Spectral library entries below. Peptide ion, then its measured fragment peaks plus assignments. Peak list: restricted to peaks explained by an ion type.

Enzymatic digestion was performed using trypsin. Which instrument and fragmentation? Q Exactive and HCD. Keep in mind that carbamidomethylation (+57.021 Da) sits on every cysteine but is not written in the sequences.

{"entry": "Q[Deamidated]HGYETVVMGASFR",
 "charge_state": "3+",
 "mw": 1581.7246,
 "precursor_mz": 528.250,
 "productMz": [110.07, 120.08, 136.08, 158.09, 175.12, 189.07, 203.12, 231.12, 249.10, 267.11, 305.16, 306.12, 322.19, 324.13, 350.14, 409.22, 469.18, 480.26, 487.19, 537.28, 616.24, 668.32, 699.27, 717.28, 767.39, 798.34, 816.35, 915.42],
 "intensity": [4, 5, 11, 3, 9, 5, 7, 5, 5, 10, 5, 4, 3, 3, 4, 10, 5, 12, 7, 100, 9, 69, 32, 18, 31, 17, 15, 12],
 "ann": ["imm. H", "imm. F", "imm. Y", "y1-NH3", "y1", "int. MG", "int. VM-CO", "int. VM", "b2-H2O", "b2", "y2-NH3", "b3-H2O", "y2", "b3", "b6-H2O²⁺", "y3", "b4-H2O", "y4", "b4", "y5", "b5", "y6", "b6-H2O", "b6", "y7", "b7-H2O", "b7", "b8"]}
Certainty: 99%